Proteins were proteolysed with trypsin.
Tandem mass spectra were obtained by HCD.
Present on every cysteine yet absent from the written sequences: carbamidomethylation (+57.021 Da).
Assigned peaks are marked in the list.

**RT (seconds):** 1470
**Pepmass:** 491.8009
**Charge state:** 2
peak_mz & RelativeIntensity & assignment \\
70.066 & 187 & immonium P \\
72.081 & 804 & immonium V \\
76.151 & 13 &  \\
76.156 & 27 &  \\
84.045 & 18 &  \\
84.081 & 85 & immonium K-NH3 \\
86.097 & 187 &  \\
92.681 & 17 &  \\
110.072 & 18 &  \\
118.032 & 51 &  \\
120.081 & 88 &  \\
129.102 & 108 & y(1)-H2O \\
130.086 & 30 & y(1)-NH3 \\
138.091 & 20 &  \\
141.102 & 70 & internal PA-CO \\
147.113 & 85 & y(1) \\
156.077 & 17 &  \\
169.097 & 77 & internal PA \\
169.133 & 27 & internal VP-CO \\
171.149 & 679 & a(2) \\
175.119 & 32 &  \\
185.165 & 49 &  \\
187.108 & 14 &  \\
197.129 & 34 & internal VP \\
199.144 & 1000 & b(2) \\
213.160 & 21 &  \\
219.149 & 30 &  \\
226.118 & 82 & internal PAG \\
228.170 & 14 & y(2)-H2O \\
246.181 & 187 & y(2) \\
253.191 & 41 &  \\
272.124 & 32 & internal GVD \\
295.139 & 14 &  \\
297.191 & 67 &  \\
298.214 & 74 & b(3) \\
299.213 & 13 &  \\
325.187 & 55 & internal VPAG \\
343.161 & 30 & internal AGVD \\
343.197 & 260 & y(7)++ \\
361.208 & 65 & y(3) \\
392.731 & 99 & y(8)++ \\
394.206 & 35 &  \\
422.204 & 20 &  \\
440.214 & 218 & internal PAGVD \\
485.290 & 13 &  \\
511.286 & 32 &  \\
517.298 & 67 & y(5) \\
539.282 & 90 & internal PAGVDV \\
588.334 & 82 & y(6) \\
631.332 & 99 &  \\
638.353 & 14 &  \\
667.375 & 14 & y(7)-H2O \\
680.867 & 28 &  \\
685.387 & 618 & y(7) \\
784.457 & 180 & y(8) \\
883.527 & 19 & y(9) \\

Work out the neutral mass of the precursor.
It is 981.587 Da, since (m/z − 1.00728) × 2 gives that value.

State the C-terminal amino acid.
K, lysine.

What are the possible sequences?
VVVPAGVDVK (secure)

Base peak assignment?
The peak at m/z 199.144 is assigned to b(2), which represents the first 2 residues (VV), charge 1+.

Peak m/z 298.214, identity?
The ion b(3) gives the peak at m/z 298.214; it corresponds to the first 3 residues (VVV), charge 1+.

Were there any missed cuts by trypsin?
No.

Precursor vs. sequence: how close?
Calculated m/z: 491.8002; error: +1.4 ppm.